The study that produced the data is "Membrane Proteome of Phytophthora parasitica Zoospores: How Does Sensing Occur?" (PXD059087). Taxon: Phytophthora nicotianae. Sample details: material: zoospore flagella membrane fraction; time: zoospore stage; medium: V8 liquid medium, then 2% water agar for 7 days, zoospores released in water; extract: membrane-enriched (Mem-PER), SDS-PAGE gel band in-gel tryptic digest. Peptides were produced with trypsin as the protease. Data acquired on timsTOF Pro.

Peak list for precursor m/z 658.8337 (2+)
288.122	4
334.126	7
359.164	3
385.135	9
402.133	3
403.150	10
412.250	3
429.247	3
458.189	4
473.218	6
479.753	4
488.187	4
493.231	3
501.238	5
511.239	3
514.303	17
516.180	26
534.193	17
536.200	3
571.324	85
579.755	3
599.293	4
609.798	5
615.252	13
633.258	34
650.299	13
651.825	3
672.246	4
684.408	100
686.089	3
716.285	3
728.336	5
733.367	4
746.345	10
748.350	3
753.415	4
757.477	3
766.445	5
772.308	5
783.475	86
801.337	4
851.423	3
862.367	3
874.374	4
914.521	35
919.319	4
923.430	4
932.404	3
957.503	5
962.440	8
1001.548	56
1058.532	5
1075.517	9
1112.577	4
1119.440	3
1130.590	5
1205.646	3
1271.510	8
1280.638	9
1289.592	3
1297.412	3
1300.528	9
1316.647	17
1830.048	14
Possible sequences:
#1 DAESMVIGPIER, 99%
Mods: none
Elemental formula: C55H93N15O20S
Precursor mass error: +6.6 ppm
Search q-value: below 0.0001
Taxon: Phytophthora nicotianae
Observed mass: 1315.653 Da
Ions assigned: {"a3": 288.122, "b4-H2O": 385.135, "b4": 403.150, "y4": 514.303, "b5-H2O": 516.180, "b5": 534.193, "y5": 571.324, "b6-H2O": 615.252, "b6": 633.258, "y6": 684.408, "b7-H2O": 728.336, "b7": 746.345, "y7-NH3": 766.445, "y7": 783.475, "y8": 914.521, "y9": 1001.548, "y10-H2O": 1112.577, "y10": 1130.590}